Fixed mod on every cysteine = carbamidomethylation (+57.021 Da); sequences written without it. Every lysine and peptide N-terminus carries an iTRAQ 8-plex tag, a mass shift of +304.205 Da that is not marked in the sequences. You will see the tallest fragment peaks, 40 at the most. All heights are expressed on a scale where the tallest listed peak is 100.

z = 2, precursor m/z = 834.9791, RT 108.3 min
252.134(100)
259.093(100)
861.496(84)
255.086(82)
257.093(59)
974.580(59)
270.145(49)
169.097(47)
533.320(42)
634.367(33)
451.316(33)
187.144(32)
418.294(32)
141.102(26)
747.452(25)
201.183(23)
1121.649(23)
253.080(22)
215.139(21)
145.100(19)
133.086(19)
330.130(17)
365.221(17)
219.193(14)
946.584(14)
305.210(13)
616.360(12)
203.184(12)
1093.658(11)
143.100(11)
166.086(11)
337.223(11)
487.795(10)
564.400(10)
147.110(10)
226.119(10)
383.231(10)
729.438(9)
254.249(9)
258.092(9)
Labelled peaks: 252.134: internal PAT-H2O | 861.496: b5 | 974.580: b6 | 270.145: internal PAT | 533.320: b2 | 634.367: b3 | 418.294: b1 | 747.452: b4 | 1121.649: b7 | 946.584: a6 | 305.210: tag ion | 616.360: b3-H2O | 1093.658: a7 | 166.086: y1 | 383.231: internal PATL | 729.438: b4-H2O
Top candidate: IDTINLFPATLF, probability 0.99
Modifications: only the fixed ones | Elemental formula: C73[13C]7H125N16[15N]O21 | Calculated mass: 1667.9441 Da | Precursor mass error: -0.3 ppm | Backbone bonds with an ion: 8 of 11 | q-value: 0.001 | Species: Homo sapiens

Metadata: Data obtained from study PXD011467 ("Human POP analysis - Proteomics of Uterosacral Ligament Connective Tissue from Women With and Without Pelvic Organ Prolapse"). The analysed material came from Homo sapiens. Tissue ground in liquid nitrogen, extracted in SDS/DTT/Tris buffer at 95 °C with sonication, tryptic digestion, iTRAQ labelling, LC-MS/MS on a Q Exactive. Sample details: material: uterosacral ligament connective tissue. The digest was prepared with trypsin. Instrument = Q Exactive.